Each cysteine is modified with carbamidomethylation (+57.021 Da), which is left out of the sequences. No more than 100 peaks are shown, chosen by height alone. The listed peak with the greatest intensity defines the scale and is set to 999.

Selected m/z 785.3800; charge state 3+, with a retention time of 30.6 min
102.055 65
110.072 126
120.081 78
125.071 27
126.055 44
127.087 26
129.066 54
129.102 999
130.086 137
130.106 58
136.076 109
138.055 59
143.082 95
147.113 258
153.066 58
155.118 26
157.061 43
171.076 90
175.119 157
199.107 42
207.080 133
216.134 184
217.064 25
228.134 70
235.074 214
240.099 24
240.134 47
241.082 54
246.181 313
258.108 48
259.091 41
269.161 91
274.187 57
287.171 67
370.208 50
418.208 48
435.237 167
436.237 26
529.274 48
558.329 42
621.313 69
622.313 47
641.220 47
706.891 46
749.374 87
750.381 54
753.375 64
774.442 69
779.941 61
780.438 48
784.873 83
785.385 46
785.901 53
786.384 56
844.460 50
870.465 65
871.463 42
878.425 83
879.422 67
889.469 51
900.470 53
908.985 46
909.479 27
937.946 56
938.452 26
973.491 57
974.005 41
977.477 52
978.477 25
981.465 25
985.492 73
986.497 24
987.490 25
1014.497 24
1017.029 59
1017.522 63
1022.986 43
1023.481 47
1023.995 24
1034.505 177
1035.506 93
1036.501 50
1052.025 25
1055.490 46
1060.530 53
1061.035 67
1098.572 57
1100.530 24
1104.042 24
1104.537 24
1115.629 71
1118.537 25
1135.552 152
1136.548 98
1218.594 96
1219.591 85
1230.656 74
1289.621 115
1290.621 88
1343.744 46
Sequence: M[Oxidation]SSSEEESKIDLLDRKEDVK - fairly high
Modifications: oxidation on M1; Monoisotopic mass: 2353.1319 Da; Precursor mass error: -5.8 ppm; Intensity explained: 44%; Bond coverage: 14 of 19; Protein: Tyrosine--tRNA ligase, cytoplasmic (YARS1, P54577); Species: Homo sapiens; Order not shown by the fragments: S8-K9, R15-D18
Identified fragments:
* 102.055 = immonium E
* 129.102 = y1-H2O
* 130.086 = y1-NH3
* 130.106 = y1-H2O isotope
* 147.113 = y1
* 171.076 = b2-CH4SO
* 207.080 = a2
* 217.064 = b2-H2O
* 235.074 = b2
* 246.181 = y2
* 258.108 = b3-CH4SO
* 529.274 = internal-DRKE
* 558.329 = y9++
* 774.442 = y6
* 779.941 = y13++
* 780.438 = y13++ isotope
* 785.385 = precursor+++
* 844.460 = y14++
* 889.469 = y7
* 900.470 = y15-NH3++
* 908.985 = y15++
* 909.479 = y15++ isotope
* 973.491 = y16++
* 1017.029 = y17++
* 1017.522 = y17++ isotope
* 1052.025 = y18-NH3++
* 1060.530 = y18++
* 1061.035 = y18++ isotope
* 1104.042 = y19++
* 1104.537 = y19++ isotope
* 1115.629 = y9
* 1230.656 = y10
* 1343.744 = y11

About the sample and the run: This sample is of Homo sapiens origin. Sample details: material: primary fibroblasts; treatment: interleukin 1-beta; extract: cytoplasmic fraction; method: Q Exactive, data-dependent, label-free. The protease here was trypsin. Precursors were fragmented using HCD.